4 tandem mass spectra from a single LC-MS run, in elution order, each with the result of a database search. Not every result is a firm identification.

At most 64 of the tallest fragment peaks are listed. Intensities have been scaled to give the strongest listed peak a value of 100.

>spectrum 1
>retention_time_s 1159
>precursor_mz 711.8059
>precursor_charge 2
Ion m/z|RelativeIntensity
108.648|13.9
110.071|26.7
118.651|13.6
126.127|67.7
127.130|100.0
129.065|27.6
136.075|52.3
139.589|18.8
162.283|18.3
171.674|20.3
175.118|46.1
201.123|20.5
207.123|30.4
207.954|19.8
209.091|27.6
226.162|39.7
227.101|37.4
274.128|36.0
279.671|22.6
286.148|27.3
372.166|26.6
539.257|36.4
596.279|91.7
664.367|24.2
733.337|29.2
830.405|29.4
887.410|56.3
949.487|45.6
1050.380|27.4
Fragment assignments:
110.071 → Imm-H
136.075 → Imm-Y
175.118 → y1
539.257 → y5
596.279 → y6
733.337 → y7
887.410 → y9
Proposed sequence: (pyro)-QSSSYGPHGYGSGR
Estimated confidence: 90%
Other candidates: nothing close
Elemental formula: C60H83N19O22 | Mass error: +0.9 ppm | Bond coverage: 5 of 13 | Protein match: Hornerin (HRNR, Q86YZ3)

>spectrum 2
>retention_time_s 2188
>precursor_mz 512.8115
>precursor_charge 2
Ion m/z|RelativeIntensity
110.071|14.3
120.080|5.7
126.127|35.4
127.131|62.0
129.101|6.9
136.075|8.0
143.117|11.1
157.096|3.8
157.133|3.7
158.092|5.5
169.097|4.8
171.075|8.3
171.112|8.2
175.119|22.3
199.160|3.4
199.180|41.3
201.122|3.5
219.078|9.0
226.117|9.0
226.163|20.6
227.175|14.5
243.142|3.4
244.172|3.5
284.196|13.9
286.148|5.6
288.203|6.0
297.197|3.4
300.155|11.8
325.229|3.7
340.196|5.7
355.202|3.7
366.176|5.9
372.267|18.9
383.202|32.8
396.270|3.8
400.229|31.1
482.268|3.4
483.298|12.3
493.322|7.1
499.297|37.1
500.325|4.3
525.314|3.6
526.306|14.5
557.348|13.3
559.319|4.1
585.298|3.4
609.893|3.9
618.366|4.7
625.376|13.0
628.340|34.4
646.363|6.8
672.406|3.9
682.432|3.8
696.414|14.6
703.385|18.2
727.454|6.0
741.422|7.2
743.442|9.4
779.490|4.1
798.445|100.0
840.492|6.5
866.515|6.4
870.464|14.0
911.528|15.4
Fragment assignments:
143.117 → int LG-CO
158.092 → y1-NH3
171.112 → int LG
175.119 → y1
199.180 → a2
226.117 → int PQ
227.175 → b2
284.196 → b3
286.148 → y2-NH3
300.155 → int GIE
383.202 → y3-NH3
400.229 → y3
482.268 → y4-NH3
499.297 → y4
628.340 → y5
741.422 → y6
798.445 → y7
911.528 → y8
Proposed sequence: LLGIEVPQR
Estimated confidence: 99%
Other candidates: nothing close
Elemental formula: C46H81N13O13 | Mass error: +0.7 ppm | Bond coverage: 7 of 8 | Protein match: NADH-quinone oxidoreductase subunit D (nuoD, A0AA45R265)

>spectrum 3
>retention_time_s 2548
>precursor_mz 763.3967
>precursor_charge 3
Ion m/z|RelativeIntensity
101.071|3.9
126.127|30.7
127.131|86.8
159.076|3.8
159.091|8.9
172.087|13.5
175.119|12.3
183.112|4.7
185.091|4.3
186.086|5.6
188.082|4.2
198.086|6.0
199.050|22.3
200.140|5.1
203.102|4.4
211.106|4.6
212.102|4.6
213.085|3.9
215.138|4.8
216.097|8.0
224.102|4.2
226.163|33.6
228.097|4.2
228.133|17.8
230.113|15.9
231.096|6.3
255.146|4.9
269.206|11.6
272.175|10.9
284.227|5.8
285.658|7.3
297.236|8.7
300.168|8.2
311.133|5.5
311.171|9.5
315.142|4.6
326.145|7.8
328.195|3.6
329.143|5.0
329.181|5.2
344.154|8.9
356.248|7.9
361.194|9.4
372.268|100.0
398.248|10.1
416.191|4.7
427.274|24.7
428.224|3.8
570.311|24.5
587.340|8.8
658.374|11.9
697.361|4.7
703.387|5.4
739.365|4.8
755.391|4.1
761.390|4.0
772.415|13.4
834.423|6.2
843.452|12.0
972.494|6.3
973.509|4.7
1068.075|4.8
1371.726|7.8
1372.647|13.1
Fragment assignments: none
Proposed sequence: unassigned

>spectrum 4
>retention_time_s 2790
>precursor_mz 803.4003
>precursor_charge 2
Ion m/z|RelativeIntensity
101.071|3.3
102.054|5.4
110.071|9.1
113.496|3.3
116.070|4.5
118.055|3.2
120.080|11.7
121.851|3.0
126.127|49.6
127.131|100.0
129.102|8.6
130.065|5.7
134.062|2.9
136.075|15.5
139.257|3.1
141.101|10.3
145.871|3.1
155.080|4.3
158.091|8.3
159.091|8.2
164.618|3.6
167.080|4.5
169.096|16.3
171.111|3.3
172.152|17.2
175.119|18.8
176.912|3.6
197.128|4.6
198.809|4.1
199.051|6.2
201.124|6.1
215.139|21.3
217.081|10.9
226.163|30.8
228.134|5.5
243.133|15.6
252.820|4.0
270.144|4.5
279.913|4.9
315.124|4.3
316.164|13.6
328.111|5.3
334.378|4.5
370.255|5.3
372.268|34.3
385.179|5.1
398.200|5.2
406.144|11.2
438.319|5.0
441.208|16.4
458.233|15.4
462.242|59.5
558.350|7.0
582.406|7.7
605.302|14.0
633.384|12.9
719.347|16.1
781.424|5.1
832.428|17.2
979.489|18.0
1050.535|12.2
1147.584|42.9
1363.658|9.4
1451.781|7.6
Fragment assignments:
102.054 → Imm-E
120.080 → Imm-F
158.091 → y1-NH3
175.119 → y1
215.139 → a2
243.133 → b2
270.144 → int TPA
316.164 → int PAF
441.208 → y4-NH3
458.233 → y4
605.302 → y5
719.347 → y6
832.428 → y7
979.489 → y8
1050.535 → y9
1147.584 → y10
1363.658 → y12
Proposed sequence: LEDTPAFLNFPGER
Estimated confidence: 99%
Other candidates: nothing close
Elemental formula: C73H108N18O23 | Mass error: +1.6 ppm | Bond coverage: 9 of 13 | Protein match: Exo-alpha-(1->6)-L-arabinopyranosidase (KCV87_31045, A0AA45L5H1)

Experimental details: Species sampled: Actinosynnema pretiosum. The sample: strain: ATCC 31280; material: mycelium cell lysate; genotype: wild type; extract: photoaffinity probe pull-down, streptavidin enrichment; tmt mix: dead-YNE control probe (126) and QG-YNE AP-3 probe (127). Proteins were digested with trypsin. Data were collected with HCD fragmentation on Orbitrap Fusion Lumos.